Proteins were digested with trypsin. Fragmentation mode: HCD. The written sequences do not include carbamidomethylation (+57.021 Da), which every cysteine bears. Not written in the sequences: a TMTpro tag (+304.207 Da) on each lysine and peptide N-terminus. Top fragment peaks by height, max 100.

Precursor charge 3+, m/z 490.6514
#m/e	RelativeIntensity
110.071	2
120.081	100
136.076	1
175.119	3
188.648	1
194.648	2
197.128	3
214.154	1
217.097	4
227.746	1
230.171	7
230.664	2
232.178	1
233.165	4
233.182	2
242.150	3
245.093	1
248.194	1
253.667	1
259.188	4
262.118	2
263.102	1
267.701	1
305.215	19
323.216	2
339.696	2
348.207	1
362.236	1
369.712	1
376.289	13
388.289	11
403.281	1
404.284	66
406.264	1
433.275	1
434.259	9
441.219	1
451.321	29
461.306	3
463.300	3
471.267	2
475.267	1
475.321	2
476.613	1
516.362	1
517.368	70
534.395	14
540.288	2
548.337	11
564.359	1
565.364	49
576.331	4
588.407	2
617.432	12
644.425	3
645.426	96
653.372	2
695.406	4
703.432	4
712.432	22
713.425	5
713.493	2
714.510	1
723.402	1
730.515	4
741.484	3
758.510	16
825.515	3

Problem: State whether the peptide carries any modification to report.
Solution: No, nothing to report.

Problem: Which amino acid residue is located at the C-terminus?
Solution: It is lysine (K).

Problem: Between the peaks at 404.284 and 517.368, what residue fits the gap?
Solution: The gap comes to 113.084. The residue that fits is leucine or isoleucine (L/I), residue mass 113.084.

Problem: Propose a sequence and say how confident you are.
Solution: VLQIFNK (confidence 0.99)

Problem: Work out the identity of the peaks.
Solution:
* 120.08 = imm F
* 214.15 = int LQ-28
* 242.15 = int LQ
* 262.12 = int FN
* 305.22 = whole tag
* 348.21 = y3-17^2+
* 376.29 = a1
* 404.28 = b1
* 451.32 = y1
* 517.37 = b2
* 548.34 = y2-17
* 565.36 = y2
* 617.43 = a3
* 645.43 = b3
* 695.41 = y3-17
* 712.43 = y3
* 730.52 = a4
* 741.48 = b4-17
* 758.51 = b4
* 825.52 = y4